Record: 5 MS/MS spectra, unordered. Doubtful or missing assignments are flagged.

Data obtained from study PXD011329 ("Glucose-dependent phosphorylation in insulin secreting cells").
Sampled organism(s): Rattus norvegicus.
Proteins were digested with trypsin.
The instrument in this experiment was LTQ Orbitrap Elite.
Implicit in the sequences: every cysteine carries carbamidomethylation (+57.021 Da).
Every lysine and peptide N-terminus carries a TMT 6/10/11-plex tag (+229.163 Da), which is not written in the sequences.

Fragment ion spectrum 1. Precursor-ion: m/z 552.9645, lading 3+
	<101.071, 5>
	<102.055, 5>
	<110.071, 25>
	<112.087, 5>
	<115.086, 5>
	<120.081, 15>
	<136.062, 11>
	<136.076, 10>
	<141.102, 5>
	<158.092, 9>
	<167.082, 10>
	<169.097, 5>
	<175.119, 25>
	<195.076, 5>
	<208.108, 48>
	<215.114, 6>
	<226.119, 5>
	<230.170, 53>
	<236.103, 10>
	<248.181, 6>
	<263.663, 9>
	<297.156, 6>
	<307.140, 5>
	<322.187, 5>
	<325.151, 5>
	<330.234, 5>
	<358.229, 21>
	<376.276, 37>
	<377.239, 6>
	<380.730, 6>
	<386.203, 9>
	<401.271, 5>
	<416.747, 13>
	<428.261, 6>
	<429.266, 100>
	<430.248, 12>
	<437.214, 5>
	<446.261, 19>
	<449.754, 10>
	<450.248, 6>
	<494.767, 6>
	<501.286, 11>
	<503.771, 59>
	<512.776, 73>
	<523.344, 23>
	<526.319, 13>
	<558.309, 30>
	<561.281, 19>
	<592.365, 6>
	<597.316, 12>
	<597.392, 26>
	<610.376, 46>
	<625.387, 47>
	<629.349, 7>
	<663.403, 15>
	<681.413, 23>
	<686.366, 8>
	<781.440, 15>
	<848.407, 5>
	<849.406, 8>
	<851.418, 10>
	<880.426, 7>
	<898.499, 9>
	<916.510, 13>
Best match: QAPVSS[Phospho]PASFK (strong, 85%); or QAPVS[Phospho]SPASFK (very weak, 10%)
The peaks do not settle the modification site.
Matched intensity: 44%
Peak annotations, taking the likeliest candidate:
	<101.071, 5> "Imm-Q"
	<102.055, 5> "?"
	<110.071, 25> "?"
	<112.087, 5> "?"
	<115.086, 5> "?"
	<120.081, 15> "Imm-F"
	<136.062, 11> "?"
	<136.076, 10> "?"
	<141.102, 5> "?"
	<158.092, 9> "?"
	<167.082, 10> "?"
	<169.097, 5> "?"
	<175.119, 25> "?"
	<195.076, 5> "?"
	<208.108, 48> "?"
	<215.114, 6> "?"
	<226.119, 5> "?"
	<230.170, 53> "whole tag"
	<236.103, 10> "?"
	<248.181, 6> "?"
	<263.663, 9> "?"
	<297.156, 6> "?"
	<307.140, 5> "?"
	<322.187, 5> "?"
	<325.151, 5> "?"
	<330.234, 5> "a1"
	<358.229, 21> "b1"
	<376.276, 37> "y1"
	<377.239, 6> "?"
	<380.730, 6> "y5-H2O^2+"
	<386.203, 9> "?"
	<401.271, 5> "a2"
	<416.747, 13> "?"
	<428.261, 6> "?"
	<429.266, 100> "b2"
	<430.248, 12> "?"
	<437.214, 5> "?"
	<446.261, 19> "?"
	<449.754, 10> "?"
	<450.248, 6> "?"
	<494.767, 6> "?"
	<501.286, 11> "?"
	<503.771, 59> "?"
	<512.776, 73> "?"
	<523.344, 23> "y2"
	<526.319, 13> "b3"
	<558.309, 30> "?"
	<561.281, 19> "?"
	<592.365, 6> "y3-H2O"
	<597.316, 12> "?"
	<597.392, 26> "a4"
	<610.376, 46> "y3"
	<625.387, 47> "b4"
	<629.349, 7> "?"
	<663.403, 15> "y4-H2O"
	<681.413, 23> "y4"
	<686.366, 8> "?"
	<781.440, 15> "b6-H3PO4"
	<848.407, 5> "?"
	<849.406, 8> "?"
	<851.418, 10> "?"
	<880.426, 7> "?"
	<898.499, 9> "?"
	<916.510, 13> "?"

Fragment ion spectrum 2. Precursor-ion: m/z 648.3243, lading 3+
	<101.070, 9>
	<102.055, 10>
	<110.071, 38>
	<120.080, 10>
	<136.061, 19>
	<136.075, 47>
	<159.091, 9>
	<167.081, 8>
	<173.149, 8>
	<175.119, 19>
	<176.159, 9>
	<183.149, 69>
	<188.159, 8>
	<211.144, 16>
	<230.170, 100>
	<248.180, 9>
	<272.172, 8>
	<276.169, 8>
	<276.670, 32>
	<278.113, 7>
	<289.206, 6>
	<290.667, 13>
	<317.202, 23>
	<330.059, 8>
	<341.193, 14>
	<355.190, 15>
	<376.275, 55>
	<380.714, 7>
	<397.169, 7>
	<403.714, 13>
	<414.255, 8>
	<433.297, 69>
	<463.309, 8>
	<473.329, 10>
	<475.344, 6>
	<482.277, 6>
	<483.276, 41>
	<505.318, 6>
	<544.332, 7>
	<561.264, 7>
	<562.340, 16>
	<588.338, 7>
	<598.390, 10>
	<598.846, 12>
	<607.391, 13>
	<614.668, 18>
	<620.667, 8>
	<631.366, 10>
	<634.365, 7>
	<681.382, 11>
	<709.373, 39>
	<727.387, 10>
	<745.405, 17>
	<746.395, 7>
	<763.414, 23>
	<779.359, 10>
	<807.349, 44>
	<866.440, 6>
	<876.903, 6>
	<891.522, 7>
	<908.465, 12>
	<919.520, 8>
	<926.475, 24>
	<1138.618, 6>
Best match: SPS[Phospho]PEPIYNSEGK (very strong, 99%)
Matched intensity: 58%
Peak annotations:
	<101.070, 9> "?"
	<102.055, 10> "Imm-E"
	<110.071, 38> "?"
	<120.080, 10> "?"
	<136.061, 19> "?"
	<136.075, 47> "Imm-Y"
	<159.091, 9> "?"
	<167.081, 8> "?"
	<173.149, 8> "?"
	<175.119, 19> "?"
	<176.159, 9> "?"
	<183.149, 69> "PI-CO internal"
	<188.159, 8> "?"
	<211.144, 16> "PI internal"
	<230.170, 100> "whole tag"
	<248.180, 9> "?"
	<272.172, 8> "?"
	<276.169, 8> "?"
	<276.670, 32> "?"
	<278.113, 7> "YN internal"
	<289.206, 6> "a1"
	<290.667, 13> "?"
	<317.202, 23> "b1"
	<330.059, 8> "?"
	<341.193, 14> "?"
	<355.190, 15> "?"
	<376.275, 55> "y1"
	<380.714, 7> "?"
	<397.169, 7> "?"
	<403.714, 13> "?"
	<414.255, 8> "b2"
	<433.297, 69> "y2"
	<463.309, 8> "?"
	<473.329, 10> "?"
	<475.344, 6> "?"
	<482.277, 6> "?"
	<483.276, 41> "b3-H3PO4"
	<505.318, 6> "?"
	<544.332, 7> "y3-H2O"
	<561.264, 7> "?"
	<562.340, 16> "y3"
	<588.338, 7> "?"
	<598.390, 10> "?"
	<598.846, 12> "?"
	<607.391, 13> "?"
	<614.668, 18> "?"
	<620.667, 8> "?"
	<631.366, 10> "y4-H2O"
	<634.365, 7> "?"
	<681.382, 11> "?"
	<709.373, 39> "b5-H3PO4"
	<727.387, 10> "?"
	<745.405, 17> "y5-H2O"
	<746.395, 7> "?"
	<763.414, 23> "y5"
	<779.359, 10> "?"
	<807.349, 44> "b5"
	<866.440, 6> "?"
	<876.903, 6> "?"
	<891.522, 7> "?"
	<908.465, 12> "y6-H2O"
	<919.520, 8> "?"
	<926.475, 24> "y6"
	<1138.618, 6> "?"

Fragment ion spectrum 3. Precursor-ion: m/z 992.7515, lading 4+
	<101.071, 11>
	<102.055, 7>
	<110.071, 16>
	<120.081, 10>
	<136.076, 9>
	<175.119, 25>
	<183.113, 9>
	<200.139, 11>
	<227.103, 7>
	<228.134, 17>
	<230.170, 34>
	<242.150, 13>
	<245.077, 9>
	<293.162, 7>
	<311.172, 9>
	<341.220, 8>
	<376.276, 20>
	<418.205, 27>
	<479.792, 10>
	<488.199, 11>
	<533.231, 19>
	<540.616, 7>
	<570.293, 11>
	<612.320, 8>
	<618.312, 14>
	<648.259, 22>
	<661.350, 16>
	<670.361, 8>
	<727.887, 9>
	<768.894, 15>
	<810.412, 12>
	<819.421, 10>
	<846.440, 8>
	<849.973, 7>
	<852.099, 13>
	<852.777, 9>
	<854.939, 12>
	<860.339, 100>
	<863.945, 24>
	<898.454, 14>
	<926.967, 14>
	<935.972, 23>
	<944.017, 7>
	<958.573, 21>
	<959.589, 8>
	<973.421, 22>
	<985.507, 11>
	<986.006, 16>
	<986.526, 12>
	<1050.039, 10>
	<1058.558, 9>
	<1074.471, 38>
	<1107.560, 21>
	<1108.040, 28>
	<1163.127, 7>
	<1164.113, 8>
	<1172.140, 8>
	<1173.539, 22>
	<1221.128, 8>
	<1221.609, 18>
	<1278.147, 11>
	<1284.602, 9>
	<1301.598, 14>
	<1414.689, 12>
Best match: KTNSS[Phospho]PSVNTTASGVEDLNIIQVTIPDDDNER (moderate, 70%); or KTNS[Phospho]SPSVNTTASGVEDLNIIQVTIPDDDNER (very weak, 20%); or KT[Phospho]NSSPSVNTTASGVEDLNIIQVTIPDDDNER (very weak, 5%)
The peaks do not settle the modification site.
Peak annotations, taking the likeliest candidate:
	<101.071, 11> "Imm-Q"
	<102.055, 7> "Imm-E"
	<110.071, 16> "?"
	<120.081, 10> "?"
	<136.076, 9> "?"
	<175.119, 25> "y1"
	<183.113, 9> "?"
	<200.139, 11> "LN-CO internal"
	<227.103, 7> "?"
	<228.134, 17> "LN internal"
	<230.170, 34> "whole tag"
	<242.150, 13> "IQ internal"
	<245.077, 9> "ED internal"
	<293.162, 7> "?"
	<311.172, 9> "?"
	<341.220, 8> "LNI internal"
	<376.276, 20> "?"
	<418.205, 27> "y3"
	<479.792, 10> "b5-H3PO4^2+"
	<488.199, 11> "?"
	<533.231, 19> "y4"
	<540.616, 7> "?"
	<570.293, 11> "?"
	<612.320, 8> "?"
	<618.312, 14> "?"
	<648.259, 22> "y5"
	<661.350, 16> "b8-H2O^2+"
	<670.361, 8> "b8^2+"
	<727.887, 9> "?"
	<768.894, 15> "b10-H2O^2+"
	<810.412, 12> "?"
	<819.421, 10> "b11-H2O^2+"
	<846.440, 8> "?"
	<849.973, 7> "?"
	<852.099, 13> "?"
	<852.777, 9> "?"
	<854.939, 12> "b12-H2O^2+"
	<860.339, 100> "y7"
	<863.945, 24> "b12^2+"
	<898.454, 14> "b13-H2O^2+"
	<926.967, 14> "b14-H2O^2+"
	<935.972, 23> "b14^2+"
	<944.017, 7> "?"
	<958.573, 21> "b5-H3PO4"
	<959.589, 8> "?"
	<973.421, 22> "y8"
	<985.507, 11> "b15^2+"
	<986.006, 16> "b15^2+ iso1"
	<986.526, 12> "?"
	<1050.039, 10> "?"
	<1058.558, 9> "b17-H3PO4^2+"
	<1074.471, 38> "y9"
	<1107.560, 21> "?"
	<1108.040, 28> "?"
	<1163.127, 7> "?"
	<1164.113, 8> "?"
	<1172.140, 8> "?"
	<1173.539, 22> "y10"
	<1221.128, 8> "?"
	<1221.609, 18> "?"
	<1278.147, 11> "?"
	<1284.602, 9> "?"
	<1301.598, 14> "y11"
	<1414.689, 12> "y12"

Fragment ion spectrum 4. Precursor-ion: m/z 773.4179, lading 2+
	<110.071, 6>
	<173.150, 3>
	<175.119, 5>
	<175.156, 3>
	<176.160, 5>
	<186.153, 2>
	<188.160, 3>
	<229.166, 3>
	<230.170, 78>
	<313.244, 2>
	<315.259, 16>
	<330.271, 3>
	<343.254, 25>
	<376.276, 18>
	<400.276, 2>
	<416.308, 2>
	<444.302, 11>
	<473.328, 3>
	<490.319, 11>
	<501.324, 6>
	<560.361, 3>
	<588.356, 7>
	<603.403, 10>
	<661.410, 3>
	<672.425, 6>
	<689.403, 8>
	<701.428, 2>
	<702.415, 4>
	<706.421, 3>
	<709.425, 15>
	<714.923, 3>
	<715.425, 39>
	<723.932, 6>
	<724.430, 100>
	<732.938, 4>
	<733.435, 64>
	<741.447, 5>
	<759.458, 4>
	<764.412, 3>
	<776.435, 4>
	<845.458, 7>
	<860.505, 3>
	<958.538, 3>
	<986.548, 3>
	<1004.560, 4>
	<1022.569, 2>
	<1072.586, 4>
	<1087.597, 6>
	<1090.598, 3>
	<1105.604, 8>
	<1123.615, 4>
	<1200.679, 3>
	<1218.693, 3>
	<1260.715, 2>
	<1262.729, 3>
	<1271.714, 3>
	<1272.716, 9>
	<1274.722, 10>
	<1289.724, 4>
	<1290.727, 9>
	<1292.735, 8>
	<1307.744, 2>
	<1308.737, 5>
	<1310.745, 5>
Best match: LTGSTSS[Phospho]LNK (very strong, 99%)
Matched intensity: 56%
Peak annotations:
	<110.071, 6> "?"
	<173.150, 3> "?"
	<175.119, 5> "?"
	<175.156, 3> "?"
	<176.160, 5> "?"
	<186.153, 2> "?"
	<188.160, 3> "?"
	<229.166, 3> "?"
	<230.170, 78> "whole tag"
	<313.244, 2> "?"
	<315.259, 16> "a1"
	<330.271, 3> "?"
	<343.254, 25> "b1"
	<376.276, 18> "y1"
	<400.276, 2> "?"
	<416.308, 2> "a2"
	<444.302, 11> "b2"
	<473.328, 3> "a3"
	<490.319, 11> "y2"
	<501.324, 6> "b3"
	<560.361, 3> "a4"
	<588.356, 7> "b4"
	<603.403, 10> "y3"
	<661.410, 3> "a5"
	<672.425, 6> "y4-H3PO4"
	<689.403, 8> "b5"
	<701.428, 2> "?"
	<702.415, 4> "?"
	<706.421, 3> "?"
	<709.425, 15> "?"
	<714.923, 3> "?"
	<715.425, 39> "?"
	<723.932, 6> "?"
	<724.430, 100> "p-H3PO4^2+"
	<732.938, 4> "?"
	<733.435, 64> "?"
	<741.447, 5> "?"
	<759.458, 4> "y5-H3PO4"
	<764.412, 3> "p-H2O^2+"
	<776.435, 4> "b6"
	<845.458, 7> "b7-H3PO4"
	<860.505, 3> "y6-H3PO4"
	<958.538, 3> "b8-H3PO4"
	<986.548, 3> "?"
	<1004.560, 4> "y8-H3PO4"
	<1022.569, 2> "?"
	<1072.586, 4> "b9-H3PO4"
	<1087.597, 6> "?"
	<1090.598, 3> "?"
	<1105.604, 8> "y9-H3PO4"
	<1123.615, 4> "?"
	<1200.679, 3> "?"
	<1218.693, 3> "?"
	<1260.715, 2> "?"
	<1262.729, 3> "?"
	<1271.714, 3> "?"
	<1272.716, 9> "?"
	<1274.722, 10> "?"
	<1289.724, 4> "?"
	<1290.727, 9> "?"
	<1292.735, 8> "?"
	<1307.744, 2> "?"
	<1308.737, 5> "?"
	<1310.745, 5> "?"

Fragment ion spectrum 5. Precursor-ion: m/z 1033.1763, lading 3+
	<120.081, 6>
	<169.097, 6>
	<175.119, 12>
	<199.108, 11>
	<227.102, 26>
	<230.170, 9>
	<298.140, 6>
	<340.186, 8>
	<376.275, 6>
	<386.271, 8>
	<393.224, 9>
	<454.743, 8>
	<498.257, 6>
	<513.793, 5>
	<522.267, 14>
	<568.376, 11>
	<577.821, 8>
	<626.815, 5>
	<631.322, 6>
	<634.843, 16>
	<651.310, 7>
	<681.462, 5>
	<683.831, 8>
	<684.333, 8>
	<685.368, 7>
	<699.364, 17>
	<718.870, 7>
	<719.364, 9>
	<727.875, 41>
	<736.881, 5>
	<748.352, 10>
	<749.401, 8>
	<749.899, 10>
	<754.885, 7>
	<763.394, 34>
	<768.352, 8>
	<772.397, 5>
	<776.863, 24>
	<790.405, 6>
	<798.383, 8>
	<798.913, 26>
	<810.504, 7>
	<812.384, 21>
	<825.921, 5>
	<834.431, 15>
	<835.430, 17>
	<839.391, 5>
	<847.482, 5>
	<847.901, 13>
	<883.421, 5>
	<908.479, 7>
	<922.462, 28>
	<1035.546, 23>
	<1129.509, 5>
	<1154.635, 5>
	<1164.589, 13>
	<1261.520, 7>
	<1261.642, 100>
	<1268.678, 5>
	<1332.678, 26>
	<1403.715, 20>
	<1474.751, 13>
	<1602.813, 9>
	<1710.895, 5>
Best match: RLS[Phospho]LESEGANEGAAAAPELSALEEAFR (very strong, 99%)
Matched intensity: 87%
Peak annotations:
	<120.081, 6> "Imm-F"
	<169.097, 6> "AP internal"
	<175.119, 12> "y1"
	<199.108, 11> "PE-CO internal"
	<227.102, 26> "PE internal"
	<230.170, 9> "whole tag"
	<298.140, 6> "APE internal"
	<340.186, 8> "PEL internal"
	<376.275, 6> "?"
	<386.271, 8> "b1"
	<393.224, 9> "y3"
	<454.743, 8> "b5^2+"
	<498.257, 6> "b6^2+"
	<513.793, 5> "b7-H3PO4^2+"
	<522.267, 14> "y4"
	<568.376, 11> "b3-H3PO4"
	<577.821, 8> "b9-H3PO4^2+"
	<626.815, 5> "b9^2+"
	<631.322, 6> "y11^2+"
	<634.843, 16> "b10-H3PO4^2+"
	<651.310, 7> "y5"
	<681.462, 5> "b4-H3PO4"
	<683.831, 8> "b10^2+"
	<684.333, 8> "b10^2+ iso1"
	<685.368, 7> "?"
	<699.364, 17> "b11-H3PO4^2+"
	<718.870, 7> "?"
	<719.364, 9> "?"
	<727.875, 41> "b12-H3PO4^2+"
	<736.881, 5> "?"
	<748.352, 10> "b11^2+"
	<749.401, 8> "?"
	<749.899, 10> "?"
	<754.885, 7> "?"
	<763.394, 34> "b13-H3PO4^2+"
	<768.352, 8> "b12-NH3^2+"
	<772.397, 5> "?"
	<776.863, 24> "b12^2+"
	<790.405, 6> "?"
	<798.383, 8> "?"
	<798.913, 26> "b14-H3PO4^2+"
	<810.504, 7> "b5-H3PO4"
	<812.384, 21> "b13^2+"
	<825.921, 5> "?"
	<834.431, 15> "b15-H3PO4^2+"
	<835.430, 17> "y7"
	<839.391, 5> "b14-NH3^2+"
	<847.482, 5> "?"
	<847.901, 13> "b14^2+"
	<883.421, 5> "b15^2+"
	<908.479, 7> "b5"
	<922.462, 28> "y8"
	<1035.546, 23> "y9"
	<1129.509, 5> "?"
	<1154.635, 5> "b9-H3PO4"
	<1164.589, 13> "y10"
	<1261.520, 7> "?"
	<1261.642, 100> "y11"
	<1268.678, 5> "b10-H3PO4"
	<1332.678, 26> "y12"
	<1403.715, 20> "y13"
	<1474.751, 13> "y14"
	<1602.813, 9> "y16"
	<1710.895, 5> "?"